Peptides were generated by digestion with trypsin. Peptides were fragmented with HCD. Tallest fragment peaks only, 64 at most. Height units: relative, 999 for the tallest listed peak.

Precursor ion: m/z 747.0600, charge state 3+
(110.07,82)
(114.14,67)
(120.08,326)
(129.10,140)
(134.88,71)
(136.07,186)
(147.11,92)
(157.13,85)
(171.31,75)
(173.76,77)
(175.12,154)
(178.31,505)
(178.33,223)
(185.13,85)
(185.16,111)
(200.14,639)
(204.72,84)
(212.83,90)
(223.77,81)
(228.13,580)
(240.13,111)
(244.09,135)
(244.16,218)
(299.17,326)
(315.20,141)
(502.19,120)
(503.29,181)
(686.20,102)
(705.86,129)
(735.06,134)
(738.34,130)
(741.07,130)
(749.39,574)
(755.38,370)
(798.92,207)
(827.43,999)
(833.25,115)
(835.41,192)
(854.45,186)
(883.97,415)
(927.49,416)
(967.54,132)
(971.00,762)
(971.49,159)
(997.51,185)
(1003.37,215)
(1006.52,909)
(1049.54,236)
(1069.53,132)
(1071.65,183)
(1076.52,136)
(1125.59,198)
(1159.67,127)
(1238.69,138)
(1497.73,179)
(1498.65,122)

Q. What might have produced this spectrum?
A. NLASSLGVSGDLGTLVHDQSIR
Estimated confidence: confident

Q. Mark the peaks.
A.
  175.12 y1
  503.29 y4
  755.38 y6
  854.45 y7
  967.54 y8
  1125.59 y10
  1238.69 y11
  705.86 y13^2+
  749.39 y14^2+
  798.92 y15^2+
  827.43 y16^2+
  883.97 y17^2+
  927.49 y18^2+
  971.00 y19^2+
  1006.52 y20^2+
  228.13 b2
  299.17 b3
  738.34 y6-NH3
  997.51 y20-H2O^2+
  200.14 a2
  741.07 parent-H2O^3+
  157.13 int(LA-CO)
  185.13 int(LA)
  244.09 int(DQ)
  110.07 H immonium